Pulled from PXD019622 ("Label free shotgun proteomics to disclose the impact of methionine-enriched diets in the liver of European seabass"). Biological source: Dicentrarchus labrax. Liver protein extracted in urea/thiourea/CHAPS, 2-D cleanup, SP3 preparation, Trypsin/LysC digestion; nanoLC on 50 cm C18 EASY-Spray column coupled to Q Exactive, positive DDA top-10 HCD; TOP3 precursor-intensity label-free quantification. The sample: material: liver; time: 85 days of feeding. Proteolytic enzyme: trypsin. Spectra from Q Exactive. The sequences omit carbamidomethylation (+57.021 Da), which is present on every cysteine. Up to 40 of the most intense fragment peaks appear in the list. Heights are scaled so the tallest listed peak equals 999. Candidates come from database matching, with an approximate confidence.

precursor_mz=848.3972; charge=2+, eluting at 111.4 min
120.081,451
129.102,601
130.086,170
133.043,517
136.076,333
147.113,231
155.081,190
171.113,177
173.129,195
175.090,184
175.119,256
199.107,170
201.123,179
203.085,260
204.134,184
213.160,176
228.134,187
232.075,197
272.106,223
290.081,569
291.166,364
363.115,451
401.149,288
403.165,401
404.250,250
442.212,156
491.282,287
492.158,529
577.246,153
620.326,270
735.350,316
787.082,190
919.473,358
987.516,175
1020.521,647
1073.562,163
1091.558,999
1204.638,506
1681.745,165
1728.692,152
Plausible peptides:
- MACEIATALDESLSGK (near certain, 99%)
Chemical formula: C69H118N18O27S2; Calculated monoisotopic mass: 1694.7855 Da; Explained intensity: 71%; Bonds covered: 13 of 15; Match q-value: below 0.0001; Measured neutral mass: 1694.780 Da; Residues the ladder does not order: M1-A2, A8-L9
Peaks accounted for: y1 at 147.113; y2 at 204.134; y3 at 291.166; y4 at 404.250; y5 at 491.282; y6 at 620.326; y7 at 735.350; y9 at 919.473; y10 at 1020.521; y11 at 1091.558; y12 at 1204.638; b2 at 203.085; b3 at 363.115; b4 at 492.158; y1-H2O at 129.102; y1-NH3 at 130.086; a2 at 175.090; int(SL-CO) at 173.129; int(SL) at 201.123; int(AC) at 232.075; int(CE) at 290.081; int(CEI) at 403.165; immonium C(cam) at 133.043